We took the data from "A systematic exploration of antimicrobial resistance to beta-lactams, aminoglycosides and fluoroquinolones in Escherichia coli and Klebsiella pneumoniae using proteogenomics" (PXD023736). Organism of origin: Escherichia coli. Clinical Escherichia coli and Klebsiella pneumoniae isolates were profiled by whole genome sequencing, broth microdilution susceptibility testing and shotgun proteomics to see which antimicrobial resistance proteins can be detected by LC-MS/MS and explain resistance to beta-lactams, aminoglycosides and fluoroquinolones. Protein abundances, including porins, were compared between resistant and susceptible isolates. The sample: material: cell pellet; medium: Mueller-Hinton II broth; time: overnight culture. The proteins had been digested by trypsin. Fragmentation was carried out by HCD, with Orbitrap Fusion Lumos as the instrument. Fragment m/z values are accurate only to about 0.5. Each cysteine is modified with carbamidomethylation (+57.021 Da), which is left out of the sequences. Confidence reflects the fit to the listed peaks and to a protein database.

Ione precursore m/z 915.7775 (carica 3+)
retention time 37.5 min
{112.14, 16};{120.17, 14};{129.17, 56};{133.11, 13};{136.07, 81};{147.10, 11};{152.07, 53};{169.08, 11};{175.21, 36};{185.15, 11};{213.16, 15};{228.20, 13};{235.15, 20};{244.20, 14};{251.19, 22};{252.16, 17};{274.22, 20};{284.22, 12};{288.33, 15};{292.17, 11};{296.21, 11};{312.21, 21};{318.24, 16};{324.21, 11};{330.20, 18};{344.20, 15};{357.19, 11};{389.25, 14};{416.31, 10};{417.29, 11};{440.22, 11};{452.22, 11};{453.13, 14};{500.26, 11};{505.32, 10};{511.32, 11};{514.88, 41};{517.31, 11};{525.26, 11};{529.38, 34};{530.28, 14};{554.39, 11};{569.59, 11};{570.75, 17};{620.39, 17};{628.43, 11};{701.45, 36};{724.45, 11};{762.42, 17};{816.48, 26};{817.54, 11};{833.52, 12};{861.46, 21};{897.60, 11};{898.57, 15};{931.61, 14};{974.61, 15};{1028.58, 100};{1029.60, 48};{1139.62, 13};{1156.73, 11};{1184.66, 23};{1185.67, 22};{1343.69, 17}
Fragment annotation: 175.21 y1, 288.33 y2, 529.38 y4, 701.45 y6, 816.48 y7, 931.61 y8, 1028.58 y9, 514.88 y9^2, 1156.73 y10, 228.20 b2, 357.19 b3, 762.42 b7, 861.46 b8, 974.61 b9, 569.59 b10^2, 1139.62 y10-17, 525.26 b5-17, 136.07 Y immonium, 530.28 y4 13C, 817.54 y7 13C, 1029.60 y9 13C
Sequence: VKENAGYVIYECYQPDDGDKLIR
ID confidence: almost certain
Other contenders: nothing close
Mods: only the fixed ones | Chemical formula: C121H185N31O40S | Calculated monoisotopic mass: 2744.3116 Da | Explained intensity: 46% | Source protein: Ribosomal RNA large subunit methyltransferase M (rlmM, P0ADR7) | Position in protein: 35-57 | Organism: Escherichia coli | Precursor neutral mass: 2744.311 Da | Order not fixed by the main ion series: V1-K2, N4-Y7, E11-Y13, G18-D19, K20-L21